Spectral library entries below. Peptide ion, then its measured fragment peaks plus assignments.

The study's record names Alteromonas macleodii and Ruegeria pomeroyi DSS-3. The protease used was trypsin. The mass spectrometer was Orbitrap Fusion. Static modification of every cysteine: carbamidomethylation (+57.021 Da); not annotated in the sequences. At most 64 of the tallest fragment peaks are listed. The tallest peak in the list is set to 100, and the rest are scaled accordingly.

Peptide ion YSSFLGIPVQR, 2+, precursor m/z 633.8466
[159.091, 5],[169.133, 4] int. PV-CO,[175.119, 20] y1,[178.086, 6],[197.128, 5] int. PV,
[200.142, 3],[203.102, 10],[207.112, 13] int. SF-CO,[214.155, 3],[223.107, 18] a2,
[226.118, 3],[231.097, 15],[233.092, 15] b2-H2O,[233.164, 5] int. FL-CO,[235.107, 9] int. SF,
[251.102, 13] b2,[255.149, 6],[261.159, 4] int. FL,[267.149, 4],[272.175, 8],
[286.151, 8] y2-NH3,[302.113, 11],[303.177, 5] y2,[304.129, 11] int. SSF-H2O,[318.181, 3] int. FLG,
[319.163, 3],[320.124, 24] b3-H2O,[322.139, 7] int. SSF,[325.187, 5] int. PVQ,[330.181, 5] int. SFL-H2O,
[338.134, 5] b3,[348.192, 3] int. SFL,[354.214, 3],[371.240, 3],[374.213, 3],
[378.165, 3],[387.202, 5],[405.214, 3] int. SFLG,[429.248, 4],[435.224, 3] int. SSFL,
[439.198, 6],[442.277, 4],[457.208, 5],[467.192, 5] b4-H2O,[474.235, 3],
[482.272, 18] y4-NH3,[499.298, 84] y4,[553.265, 3],[555.361, 8],[601.342, 5],
[612.383, 12] y5,[669.403, 100] y6,[672.379, 8],[694.389, 3],[741.425, 9],
[782.488, 42] y7,[791.440, 7],[819.449, 3],[888.493, 7],[929.556, 15] y8,
[933.488, 5],[1016.588, 21] y9,[1035.561, 6],[1103.621, 10] y10
Probability: 0.99

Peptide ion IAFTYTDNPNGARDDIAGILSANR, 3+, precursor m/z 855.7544
[152.057, 12],[157.133, 38] a2,[167.081, 16],[175.119, 44] y1,[185.092, 15],
[185.128, 63] b2,[199.180, 14],[201.087, 12],[221.128, 19] int. FT-CO,[231.112, 13] int. FT-H2O,
[232.140, 31],[237.123, 16],[246.156, 16],[249.123, 25] int. FT,[287.175, 11],
[296.124, 16],[302.150, 15],[314.137, 14],[316.113, 26],[332.197, 17] b3,
[345.224, 22],[390.059, 13],[392.055, 16],[447.231, 13] y4,[458.309, 15],
[529.274, 30],[560.313, 20] y5,[587.354, 19],[681.838, 11],[714.352, 14],
[715.380, 13],[718.392, 22],[730.419, 18] y7,[791.403, 11],[801.457, 17] y8,
[820.427, 67] y16^2+,[831.475, 13],[843.391, 14],[868.939, 13] y17-NH3^2+,[869.422, 12],
[877.451, 95] y17^2+,[914.558, 21],[934.959, 33] y18^2+,[935.466, 44] y18^2+ isotope,[971.455, 27],
[985.487, 88] y19^2+,[1010.567, 12],[1018.493, 12],[1019.499, 13],[1029.567, 11] y10,
[1067.019, 68] y20^2+,[1067.519, 100] y20^2+ isotope,[1074.528, 11],[1100.498, 24],[1117.543, 56] y21^2+,
[1118.043, 84] y21^2+ isotope,[1187.608, 18],[1191.076, 36] y22^2+,[1191.577, 62] y22^2+ isotope,[1226.608, 20],
[1256.584, 13],[1297.685, 13],[1345.681, 15],[1346.685, 15]
Probability: 0.90